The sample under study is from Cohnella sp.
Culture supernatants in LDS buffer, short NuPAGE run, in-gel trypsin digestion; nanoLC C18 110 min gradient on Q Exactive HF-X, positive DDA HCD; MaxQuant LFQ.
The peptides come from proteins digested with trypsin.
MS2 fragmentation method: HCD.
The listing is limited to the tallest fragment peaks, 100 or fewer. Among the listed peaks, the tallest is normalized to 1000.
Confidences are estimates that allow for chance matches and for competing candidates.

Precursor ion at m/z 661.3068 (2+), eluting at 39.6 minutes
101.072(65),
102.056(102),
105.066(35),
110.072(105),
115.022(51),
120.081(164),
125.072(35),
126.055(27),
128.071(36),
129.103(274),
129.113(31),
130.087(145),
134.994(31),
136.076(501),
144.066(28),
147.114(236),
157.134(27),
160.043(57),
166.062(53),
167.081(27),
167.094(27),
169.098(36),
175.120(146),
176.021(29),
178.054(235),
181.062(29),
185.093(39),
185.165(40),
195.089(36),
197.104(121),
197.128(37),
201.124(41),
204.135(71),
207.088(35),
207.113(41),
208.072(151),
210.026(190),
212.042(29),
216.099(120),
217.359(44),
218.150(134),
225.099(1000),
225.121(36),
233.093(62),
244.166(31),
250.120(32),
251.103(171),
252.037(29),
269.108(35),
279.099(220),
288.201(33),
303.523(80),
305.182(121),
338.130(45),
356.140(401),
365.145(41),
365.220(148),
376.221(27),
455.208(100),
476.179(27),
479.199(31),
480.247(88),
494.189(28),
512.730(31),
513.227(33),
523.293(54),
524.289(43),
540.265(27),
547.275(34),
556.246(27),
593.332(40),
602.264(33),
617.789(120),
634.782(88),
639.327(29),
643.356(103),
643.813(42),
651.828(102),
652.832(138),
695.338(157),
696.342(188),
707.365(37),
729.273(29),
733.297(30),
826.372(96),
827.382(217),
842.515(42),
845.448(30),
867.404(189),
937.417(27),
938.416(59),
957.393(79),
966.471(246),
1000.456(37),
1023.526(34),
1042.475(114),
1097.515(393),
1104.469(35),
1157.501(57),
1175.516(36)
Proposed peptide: SHMVC[+57.0215]NIDFAK - high, 99%
Modifications: carbamidomethylation on C5 | Error: +2.7 ppm | Share of listed intensity explained: 45% | Bonds covered: 9 of 10 | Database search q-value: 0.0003 | Protein: Glucose-1-phosphate adenylyltransferase subunit GlgD (glgD, A0ABT6TEQ2) | Order taken from the database: C5-N6
Peak labels: 147.114 [y1], 218.150 [y2], 365.220 [y3], 480.247 [y4], 593.332 [y5], 867.404 [y7], 966.471 [y8], 1097.515 [y9], 617.789 [y10++], 225.099 [b2], 356.140 [b3], 455.208 [b4], 365.145 [b6++], 957.393 [b8], 479.199 [b8++], 1104.469 [b9], 129.103 [y1-H2O], 130.087 [y1-NH3], 201.124 [y2-NH3], 207.088 [b2-H2O], 338.130 [b3-H2O], 1157.501 [b10-H2O], 197.104 [a2], 269.108 [int(HM)], 110.072 [imm. H], 120.081 [imm. F]